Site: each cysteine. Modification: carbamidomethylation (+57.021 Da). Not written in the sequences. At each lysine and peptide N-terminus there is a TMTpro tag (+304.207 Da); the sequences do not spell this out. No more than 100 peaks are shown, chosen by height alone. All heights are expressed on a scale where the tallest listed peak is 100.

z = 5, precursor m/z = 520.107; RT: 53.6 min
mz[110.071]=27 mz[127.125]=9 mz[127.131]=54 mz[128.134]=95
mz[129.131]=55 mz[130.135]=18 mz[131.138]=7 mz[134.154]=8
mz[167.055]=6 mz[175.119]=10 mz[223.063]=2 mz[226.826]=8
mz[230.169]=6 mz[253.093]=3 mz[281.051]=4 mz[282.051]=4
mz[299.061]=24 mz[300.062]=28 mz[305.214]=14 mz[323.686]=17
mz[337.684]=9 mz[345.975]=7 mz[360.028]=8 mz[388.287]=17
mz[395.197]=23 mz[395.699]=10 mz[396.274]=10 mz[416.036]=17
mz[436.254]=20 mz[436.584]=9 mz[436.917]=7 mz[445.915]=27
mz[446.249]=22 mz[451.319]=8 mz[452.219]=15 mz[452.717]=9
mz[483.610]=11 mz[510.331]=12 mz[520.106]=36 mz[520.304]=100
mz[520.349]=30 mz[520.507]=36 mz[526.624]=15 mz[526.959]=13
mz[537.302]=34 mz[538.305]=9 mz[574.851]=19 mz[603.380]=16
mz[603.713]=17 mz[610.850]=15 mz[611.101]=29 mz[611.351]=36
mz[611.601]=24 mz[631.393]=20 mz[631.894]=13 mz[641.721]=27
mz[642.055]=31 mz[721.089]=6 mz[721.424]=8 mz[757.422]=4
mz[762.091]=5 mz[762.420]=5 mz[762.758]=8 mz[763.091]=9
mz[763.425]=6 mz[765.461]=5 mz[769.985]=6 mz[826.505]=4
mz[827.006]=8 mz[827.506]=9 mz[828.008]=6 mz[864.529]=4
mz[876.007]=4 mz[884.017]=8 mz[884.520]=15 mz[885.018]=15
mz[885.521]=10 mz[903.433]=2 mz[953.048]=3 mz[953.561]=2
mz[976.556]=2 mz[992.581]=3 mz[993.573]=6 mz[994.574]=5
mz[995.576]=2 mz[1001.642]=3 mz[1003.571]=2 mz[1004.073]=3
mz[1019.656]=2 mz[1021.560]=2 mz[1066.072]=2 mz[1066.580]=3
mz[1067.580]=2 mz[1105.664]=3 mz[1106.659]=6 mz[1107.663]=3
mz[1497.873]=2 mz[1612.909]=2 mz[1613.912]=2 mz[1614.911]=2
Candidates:
#1 MTHDNKLQ[Deamidated]VEAIKR: 98%
PTMs: deamidation on Q8; Formula: C95[13C]21H197N25[15N]6O32S; Calculated mass: 2595.4988 Da; Intensity explained: 64%; Bond coverage: 10 of 13; Stretches of unproven order: V9-E10, A11-K13
Fragment assignments: 110.071 immonium H, 127.125 reporter ion, 127.131 reporter ion, 128.134 reporter ion, 129.131 reporter ion, 130.135 reporter ion, 131.138 reporter ion, 134.154 reporter ion, 175.119 y1, 253.093 internal-HD, 305.214 whole tag, 337.684 b3++, 395.197 b4++, 395.699 b4++ M+1, 396.274 y4++, 436.254 b1, 445.915 b6+++, 446.249 b6+++ M+1, 452.219 b5++, 452.717 b5++ M+1, 483.610 b7+++, 510.331 y6++, 520.106 prec^5, 520.304 prec^5 M+1, 520.507 prec^5 M+2, 526.624 b8+++, 526.959 b8+++ M+1, 537.302 b2, 538.305 b2 M+1, 574.851 y7++, 603.380 y10+++, 603.713 y10+++ M+1, 631.393 y8++, 631.894 y8++ M+1, 641.721 y11+++, 642.055 y11+++ M+1, 721.089 y13+++, 721.424 y13+++ M+1, 903.433 b5, 1001.642 y6-H2O, 1019.656 y6

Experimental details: The peptides result from digestion with trypsin. Spectra were acquired on Orbitrap Fusion Lumos.